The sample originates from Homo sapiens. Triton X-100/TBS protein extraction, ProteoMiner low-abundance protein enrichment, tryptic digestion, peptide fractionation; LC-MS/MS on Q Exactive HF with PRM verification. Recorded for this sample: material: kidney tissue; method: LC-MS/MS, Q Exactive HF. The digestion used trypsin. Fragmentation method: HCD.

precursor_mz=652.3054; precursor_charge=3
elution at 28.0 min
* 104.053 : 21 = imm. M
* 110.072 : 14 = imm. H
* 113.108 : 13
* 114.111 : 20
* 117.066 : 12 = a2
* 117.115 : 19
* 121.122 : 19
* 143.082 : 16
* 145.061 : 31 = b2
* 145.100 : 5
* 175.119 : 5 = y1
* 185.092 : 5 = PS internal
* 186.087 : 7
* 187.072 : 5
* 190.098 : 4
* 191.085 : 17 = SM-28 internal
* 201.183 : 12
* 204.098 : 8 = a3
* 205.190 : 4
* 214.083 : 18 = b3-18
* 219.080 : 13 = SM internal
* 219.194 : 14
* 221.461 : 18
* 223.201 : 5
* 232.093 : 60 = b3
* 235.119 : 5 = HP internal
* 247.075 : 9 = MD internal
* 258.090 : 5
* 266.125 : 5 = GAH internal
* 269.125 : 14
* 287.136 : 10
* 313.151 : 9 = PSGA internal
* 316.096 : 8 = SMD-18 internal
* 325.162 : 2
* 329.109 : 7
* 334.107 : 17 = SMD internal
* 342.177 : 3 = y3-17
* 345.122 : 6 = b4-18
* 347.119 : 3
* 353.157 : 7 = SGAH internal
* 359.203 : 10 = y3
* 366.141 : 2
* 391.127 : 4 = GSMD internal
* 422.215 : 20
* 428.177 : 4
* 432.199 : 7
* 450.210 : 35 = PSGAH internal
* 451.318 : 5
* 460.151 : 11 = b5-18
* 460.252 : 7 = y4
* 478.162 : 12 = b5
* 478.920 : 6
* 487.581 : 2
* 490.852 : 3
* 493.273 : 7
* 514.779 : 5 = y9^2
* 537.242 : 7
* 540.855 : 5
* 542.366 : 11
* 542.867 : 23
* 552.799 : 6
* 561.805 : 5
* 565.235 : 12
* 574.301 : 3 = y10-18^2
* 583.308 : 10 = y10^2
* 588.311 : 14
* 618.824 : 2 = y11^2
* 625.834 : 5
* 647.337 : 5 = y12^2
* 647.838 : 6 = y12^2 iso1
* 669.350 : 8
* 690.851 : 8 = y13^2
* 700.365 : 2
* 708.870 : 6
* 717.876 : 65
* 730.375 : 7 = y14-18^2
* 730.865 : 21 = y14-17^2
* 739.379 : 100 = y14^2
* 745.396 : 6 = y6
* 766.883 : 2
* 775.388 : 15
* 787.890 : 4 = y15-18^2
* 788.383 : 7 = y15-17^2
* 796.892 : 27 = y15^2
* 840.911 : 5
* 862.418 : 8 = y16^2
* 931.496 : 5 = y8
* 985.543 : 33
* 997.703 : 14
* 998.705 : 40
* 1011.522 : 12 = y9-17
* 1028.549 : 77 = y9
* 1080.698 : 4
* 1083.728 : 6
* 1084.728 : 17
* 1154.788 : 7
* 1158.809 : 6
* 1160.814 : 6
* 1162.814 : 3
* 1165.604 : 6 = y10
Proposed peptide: SGSMDPSGAHPSVRQ(+0.98)TPSR, secure
Modified residues: deamidation on Q15
Elemental formula: C78H127N27O30S
Calculated mass: 1953.8963 Da
Precursor error: -1.0 ppm
Intensity explained: 54%
Bond coverage: 14 of 18